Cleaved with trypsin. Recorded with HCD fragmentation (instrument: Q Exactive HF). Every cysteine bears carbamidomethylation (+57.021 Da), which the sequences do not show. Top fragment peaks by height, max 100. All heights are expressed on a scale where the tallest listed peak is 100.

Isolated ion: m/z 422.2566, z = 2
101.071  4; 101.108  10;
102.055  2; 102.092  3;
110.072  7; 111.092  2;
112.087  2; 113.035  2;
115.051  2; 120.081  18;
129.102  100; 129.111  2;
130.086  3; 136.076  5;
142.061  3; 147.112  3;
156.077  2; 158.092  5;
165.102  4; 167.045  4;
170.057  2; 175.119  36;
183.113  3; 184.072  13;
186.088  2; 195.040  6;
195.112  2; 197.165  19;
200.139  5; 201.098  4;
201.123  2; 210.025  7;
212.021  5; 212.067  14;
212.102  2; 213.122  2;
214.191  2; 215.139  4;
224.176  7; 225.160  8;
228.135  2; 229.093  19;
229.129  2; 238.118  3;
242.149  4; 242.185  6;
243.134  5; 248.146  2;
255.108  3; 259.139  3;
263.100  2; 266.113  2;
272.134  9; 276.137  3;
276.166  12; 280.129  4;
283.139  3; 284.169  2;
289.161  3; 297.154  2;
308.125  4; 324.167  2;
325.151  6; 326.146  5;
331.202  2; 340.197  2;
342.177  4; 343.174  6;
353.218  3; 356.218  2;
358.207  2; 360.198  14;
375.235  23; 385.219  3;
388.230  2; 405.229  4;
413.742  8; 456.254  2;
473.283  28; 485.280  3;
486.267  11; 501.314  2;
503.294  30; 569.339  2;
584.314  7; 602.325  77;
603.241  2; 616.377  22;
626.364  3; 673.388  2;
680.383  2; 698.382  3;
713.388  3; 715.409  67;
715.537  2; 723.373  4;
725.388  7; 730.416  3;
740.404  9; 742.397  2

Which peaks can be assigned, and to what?
175.119: y1, 289.161: y2, 360.198: y3, 473.283: y4, 602.325: y5, 715.409: y6, 358.207: y6++, 242.185: b2, 158.092: y1-NH3, 272.134: y2-NH3, 343.174: y3-NH3, 456.254: y4-NH3, 584.314: y5-H2O, 698.382: y6-NH3, 224.176: b2-H2O, 225.160: b2-NH3, 353.218: b3-H2O, 101.108: a1, 214.191: a2, 413.742: precursor-NH3++, 356.218: int LEL, 102.055: immonium E, 112.087: immonium R-NH3

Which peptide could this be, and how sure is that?
KLELANR (confident)
Further peaks fit a co-eluting peptide: NNLQVTR (2+), giving 229.093: b2, 276.166: y2, 342.177: b3, 375.235: y3, 503.294: y4, 616.377: y5, 730.416: y6